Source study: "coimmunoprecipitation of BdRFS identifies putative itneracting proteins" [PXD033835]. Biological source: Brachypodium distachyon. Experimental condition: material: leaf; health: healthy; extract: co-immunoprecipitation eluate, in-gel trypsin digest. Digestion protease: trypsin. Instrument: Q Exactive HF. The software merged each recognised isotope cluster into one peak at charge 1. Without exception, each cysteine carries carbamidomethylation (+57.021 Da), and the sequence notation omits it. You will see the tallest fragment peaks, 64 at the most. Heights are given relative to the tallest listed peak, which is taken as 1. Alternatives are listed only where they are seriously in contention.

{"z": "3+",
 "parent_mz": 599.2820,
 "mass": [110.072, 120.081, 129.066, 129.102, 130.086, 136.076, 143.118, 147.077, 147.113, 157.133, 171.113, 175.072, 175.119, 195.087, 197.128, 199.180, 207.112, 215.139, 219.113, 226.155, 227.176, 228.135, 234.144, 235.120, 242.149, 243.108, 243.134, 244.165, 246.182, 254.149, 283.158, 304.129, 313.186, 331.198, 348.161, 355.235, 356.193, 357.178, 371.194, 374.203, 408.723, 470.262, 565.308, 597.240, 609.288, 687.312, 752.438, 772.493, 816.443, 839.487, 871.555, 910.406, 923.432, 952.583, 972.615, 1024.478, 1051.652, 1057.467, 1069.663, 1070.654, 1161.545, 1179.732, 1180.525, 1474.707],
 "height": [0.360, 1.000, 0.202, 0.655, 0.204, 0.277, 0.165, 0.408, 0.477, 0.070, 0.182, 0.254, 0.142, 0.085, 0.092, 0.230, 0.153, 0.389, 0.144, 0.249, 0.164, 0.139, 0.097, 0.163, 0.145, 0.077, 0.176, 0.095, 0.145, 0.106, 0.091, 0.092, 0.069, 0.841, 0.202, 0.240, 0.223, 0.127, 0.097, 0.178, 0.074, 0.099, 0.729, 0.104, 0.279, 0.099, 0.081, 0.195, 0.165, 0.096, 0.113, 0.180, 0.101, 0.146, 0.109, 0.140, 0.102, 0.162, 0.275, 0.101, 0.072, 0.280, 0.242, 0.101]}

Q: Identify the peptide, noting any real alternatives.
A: SSFAELHTGWDPHPSK
Reliability: very strong
Other candidates: nothing close

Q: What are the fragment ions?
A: 147.11 -> y1 +K | 234.14 -> y2 +S | 331.20 -> y3 +P | 565.31 -> y5 +PH | 283.16 -> y5++ | 923.43 -> y8 +GWD | 1024.48 -> y9 +T | 1161.55 -> y10 +H | 1474.71 -> y13 +AEL | 175.07 -> b2 +SS | 129.10 -> y1-H2O | 130.09 -> y1-NH3 | 313.19 -> y3-H2O | 304.13 -> b3-H2O | 147.08 -> a2 | 110.07 -> imm. H | 120.08 -> imm. F

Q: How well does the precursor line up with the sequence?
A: A theoretical m/z of 599.2848 puts the error at -4.7 ppm.

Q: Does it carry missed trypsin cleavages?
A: Zero missed sites.